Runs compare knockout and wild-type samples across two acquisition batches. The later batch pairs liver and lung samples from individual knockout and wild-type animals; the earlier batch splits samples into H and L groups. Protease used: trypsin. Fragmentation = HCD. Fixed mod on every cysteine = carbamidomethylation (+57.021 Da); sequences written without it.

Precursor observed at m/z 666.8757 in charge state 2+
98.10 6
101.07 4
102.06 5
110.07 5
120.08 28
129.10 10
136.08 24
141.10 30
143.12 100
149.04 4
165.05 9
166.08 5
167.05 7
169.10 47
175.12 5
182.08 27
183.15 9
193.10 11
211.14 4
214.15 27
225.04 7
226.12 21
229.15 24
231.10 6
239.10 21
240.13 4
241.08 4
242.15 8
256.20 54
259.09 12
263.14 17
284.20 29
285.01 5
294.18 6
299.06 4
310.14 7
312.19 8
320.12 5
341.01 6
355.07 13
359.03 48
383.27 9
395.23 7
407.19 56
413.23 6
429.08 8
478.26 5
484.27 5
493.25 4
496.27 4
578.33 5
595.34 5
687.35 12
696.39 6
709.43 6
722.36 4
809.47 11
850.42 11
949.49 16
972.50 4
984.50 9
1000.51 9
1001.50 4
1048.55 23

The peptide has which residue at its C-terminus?
Y (tyrosine).

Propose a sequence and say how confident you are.
  LPTITTVTVPAGY [99%]

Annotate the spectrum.
136.08 [imm. Y] | 182.08 [y1] | 183.15 [a2] | 211.14 [b2] | 226.12 [internal-PAG] | 239.10 [y2] | 284.20 [a3] | 294.18 [b3-H2O] | 310.14 [y3] | 312.19 [b3] | 407.19 [y4] | 809.47 [b8-H2O]